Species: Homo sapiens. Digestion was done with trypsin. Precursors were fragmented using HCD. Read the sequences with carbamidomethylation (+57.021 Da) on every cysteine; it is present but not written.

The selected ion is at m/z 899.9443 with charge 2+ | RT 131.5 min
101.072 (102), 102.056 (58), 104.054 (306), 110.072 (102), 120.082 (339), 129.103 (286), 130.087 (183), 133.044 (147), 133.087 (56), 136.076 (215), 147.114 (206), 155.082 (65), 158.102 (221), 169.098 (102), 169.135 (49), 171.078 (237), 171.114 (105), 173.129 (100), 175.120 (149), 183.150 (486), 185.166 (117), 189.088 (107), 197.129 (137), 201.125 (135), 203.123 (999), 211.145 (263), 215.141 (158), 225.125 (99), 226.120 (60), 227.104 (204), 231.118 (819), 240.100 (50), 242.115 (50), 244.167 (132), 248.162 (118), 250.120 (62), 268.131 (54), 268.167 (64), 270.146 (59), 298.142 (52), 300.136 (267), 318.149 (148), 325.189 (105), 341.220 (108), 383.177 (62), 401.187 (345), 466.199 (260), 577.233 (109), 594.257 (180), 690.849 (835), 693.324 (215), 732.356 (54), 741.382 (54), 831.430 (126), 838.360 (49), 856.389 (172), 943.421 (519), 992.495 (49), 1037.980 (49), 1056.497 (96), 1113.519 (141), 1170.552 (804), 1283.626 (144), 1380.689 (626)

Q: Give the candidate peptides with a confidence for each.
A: MVSTPIGGLSYVQ[+0.9840]GCTK, probability 0.99

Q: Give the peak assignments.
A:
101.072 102 ?
102.056 58 ?
104.054 306 M immonium
110.072 102 ?
120.082 339 ?
129.103 286 y1-H2O+
130.087 183 y1-NH3+
133.044 147 C(cam) immonium
133.087 56 ?
136.076 215 Y immonium
147.114 206 y1+
155.082 65 ?
158.102 221 ?
169.098 102 ?
169.135 49 ?
171.078 237 internal-ST-H2O
171.114 105 internal-IG
173.129 100 internal-LS-CO
175.120 149 ?
183.150 486 internal-PI-CO
185.166 117 ?
189.088 107 internal-ST
197.129 137 ?
201.125 135 internal-LS
203.123 999 a2+
211.145 263 internal-PI
215.141 158 ?
225.125 99 ?
226.120 60 ?
227.104 204 ?
231.118 819 b2+
240.100 50 ?
242.115 50 ?
244.167 132 ?
248.162 118 y2+
250.120 62 ?
268.131 54 ?
268.167 64 internal-PIG
270.146 59 ?
298.142 52 ?
300.136 267 b3-H2O+
318.149 148 b3+
325.189 105 internal-PIGG
341.220 108 internal-IGGL
383.177 62 ?
401.187 345 b4-H2O+
466.199 260 ?
577.233 109 y5-NH3+
594.257 180 y5+
690.849 835 y13++
693.324 215 y6+
732.356 54 y14-H2O++
741.382 54 y14++
831.430 126 ?
838.360 49 ?
856.389 172 y7+
943.421 519 y8+
992.495 49 ?
1037.980 49 ?
1056.497 96 y9+
1113.519 141 y10+
1170.552 804 y11+
1283.626 144 y12+
1380.689 626 y13+

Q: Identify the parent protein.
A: Medium-chain acyl-CoA ligase ACSF2, mitochondrial (ACSF2, Q96CM8), residues 50 to 66.

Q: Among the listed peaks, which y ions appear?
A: y1, y2, y5, y6, y7, y8, y9, y10, y11, y12, y13 and y14.